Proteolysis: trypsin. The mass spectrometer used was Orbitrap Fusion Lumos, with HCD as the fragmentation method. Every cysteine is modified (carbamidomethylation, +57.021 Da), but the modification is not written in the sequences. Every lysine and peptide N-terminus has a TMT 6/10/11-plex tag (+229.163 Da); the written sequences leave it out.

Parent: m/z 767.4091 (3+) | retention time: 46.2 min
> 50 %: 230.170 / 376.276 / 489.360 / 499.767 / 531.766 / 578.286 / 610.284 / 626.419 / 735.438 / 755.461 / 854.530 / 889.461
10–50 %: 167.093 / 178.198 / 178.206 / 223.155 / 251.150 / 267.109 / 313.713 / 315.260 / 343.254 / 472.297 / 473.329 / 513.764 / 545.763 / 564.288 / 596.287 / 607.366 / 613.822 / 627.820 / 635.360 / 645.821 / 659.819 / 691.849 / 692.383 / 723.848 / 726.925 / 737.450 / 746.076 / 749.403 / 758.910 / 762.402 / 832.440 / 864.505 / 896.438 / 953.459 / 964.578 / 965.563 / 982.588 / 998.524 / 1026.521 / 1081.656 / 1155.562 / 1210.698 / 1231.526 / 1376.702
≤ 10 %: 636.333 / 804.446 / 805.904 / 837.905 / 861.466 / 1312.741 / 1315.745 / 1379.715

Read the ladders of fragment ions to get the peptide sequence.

Precursor at m/z 767.4091 and 3+, hence neutral mass 2299.205 Da.

Start at 19.018 (water plus a proton) and follow the y series from the C-terminus:
y1 376.276: +357.258 = K(+229.16)
y2 489.360: +113.084 = L/I
y3 626.419: +137.059 = H
y4 755.461: +129.042 = E
y5 854.530: +99.069 = V
y6 982.588: +128.058 = Q
y7 1081.656: +99.068 = V
y8 1210.698: +129.042 = E
From the final y ion to the whole peptide (MH+): 1089.51 = an open gap

b ladder (N-terminus first), start = proton (1.007):
b1 343.254: +342.247 = L/I with the terminal +229.16
b2 472.297: +129.043 = E
b3 635.360: +163.063 = Y
b4 692.383: +57.023 = G
b5 749.403: +57.020 = G
b6 896.438: +147.035 = M(+15.99)
b7 953.459: +57.021 = G

b 953.459 plus y 1210.698 differs from the neutral mass plus two protons by 137.06 = H

It matches LEYGGM(+15.99)GHEVQVEHIK, which is 2299.204 Da by calculation. The steps do not tell L from I, so the letters chosen there are not shown by the ladders.

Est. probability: 0.99
Matched peaks:
376.276 y_1
489.360 y_2
626.419 y_3
313.713 y_3++
755.461 y_4
854.530 y_5
982.588 y_6
1081.656 y_7
1210.698 y_8
343.254 b_1
472.297 b_2
635.360 b_3
692.383 b_4
749.403 b_5
896.438 b_6
953.459 b_7
545.763 b_8++
610.284 b_9++
659.819 b_10++
723.848 b_11++
837.905 b_13++
737.450 y_4-H2O
964.578 y_6-H2O
965.563 y_6-NH3
832.440 b_6-CH4SO
889.461 b_7-CH4SO
1026.521 b_8-CH4SO
1155.562 b_9-CH4SO
315.260 a_1
607.366 a_3
746.076 parent-CH4SO+++
223.155 HI-CO internal
251.150 HI internal
267.109 HE internal
230.170 intact tag